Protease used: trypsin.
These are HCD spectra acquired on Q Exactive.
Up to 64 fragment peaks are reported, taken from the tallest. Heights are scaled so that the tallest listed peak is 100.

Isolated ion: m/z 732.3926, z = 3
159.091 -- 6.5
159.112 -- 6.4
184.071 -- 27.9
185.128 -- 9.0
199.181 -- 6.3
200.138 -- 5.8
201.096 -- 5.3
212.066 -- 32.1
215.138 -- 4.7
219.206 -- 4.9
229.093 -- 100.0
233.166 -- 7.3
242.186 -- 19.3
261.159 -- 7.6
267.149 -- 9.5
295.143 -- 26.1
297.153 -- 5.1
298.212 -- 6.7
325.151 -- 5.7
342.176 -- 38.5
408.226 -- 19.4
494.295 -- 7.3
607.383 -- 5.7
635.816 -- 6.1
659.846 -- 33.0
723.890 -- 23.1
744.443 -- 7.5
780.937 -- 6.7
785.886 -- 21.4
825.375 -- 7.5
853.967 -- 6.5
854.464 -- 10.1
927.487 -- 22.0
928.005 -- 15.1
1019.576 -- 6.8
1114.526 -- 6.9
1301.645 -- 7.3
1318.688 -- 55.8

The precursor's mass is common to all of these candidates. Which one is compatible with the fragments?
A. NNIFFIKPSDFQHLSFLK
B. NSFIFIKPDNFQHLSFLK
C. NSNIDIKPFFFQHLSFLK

A, sequence NNIFFIKPSDFQHLSFLK.

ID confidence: 0.99
Identified fragments:
494.295 → y4
607.383 → y5
744.443 → y6
1019.576 → y8
1318.688 → y11
659.846 → y11(2+)
723.890 → y12(2+)
853.967 → y14(2+)
927.487 → y15(2+)
229.093 → b2
342.176 → b3
242.186 → y2-18
1301.645 → y11-17
212.066 → b2-17
325.151 → b3-17
785.886 → b13-18(2+)
201.096 → a2
233.166 → internal IF-28
261.159 → internal IF
267.149 → internal FF-28
295.143 → internal FF
408.226 → internal IFF
854.464 → y14(2+) M+1